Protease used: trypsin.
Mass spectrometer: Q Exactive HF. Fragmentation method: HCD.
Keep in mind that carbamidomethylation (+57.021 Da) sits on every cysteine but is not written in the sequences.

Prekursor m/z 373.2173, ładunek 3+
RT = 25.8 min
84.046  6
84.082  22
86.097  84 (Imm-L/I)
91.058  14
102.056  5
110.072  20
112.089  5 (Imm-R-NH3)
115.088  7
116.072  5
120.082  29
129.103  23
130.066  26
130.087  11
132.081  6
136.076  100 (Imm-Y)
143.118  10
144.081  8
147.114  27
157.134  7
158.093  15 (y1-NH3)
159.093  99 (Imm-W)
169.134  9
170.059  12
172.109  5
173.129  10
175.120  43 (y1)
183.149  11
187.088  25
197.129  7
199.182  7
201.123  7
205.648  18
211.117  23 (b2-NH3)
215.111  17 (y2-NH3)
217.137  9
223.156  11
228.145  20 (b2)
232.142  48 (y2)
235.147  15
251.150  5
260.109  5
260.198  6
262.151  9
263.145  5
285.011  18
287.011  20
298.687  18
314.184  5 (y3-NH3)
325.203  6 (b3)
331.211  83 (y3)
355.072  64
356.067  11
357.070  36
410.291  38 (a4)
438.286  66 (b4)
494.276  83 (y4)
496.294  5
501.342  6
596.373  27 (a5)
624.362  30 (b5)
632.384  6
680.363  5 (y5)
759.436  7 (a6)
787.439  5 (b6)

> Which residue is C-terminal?
R, that is, arginine.

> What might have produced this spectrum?
ARPIWYVGR
Match probability: 0.99

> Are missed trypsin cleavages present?
No missed cleavages.

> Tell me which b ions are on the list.
b2, b3, b4, b5 and b6.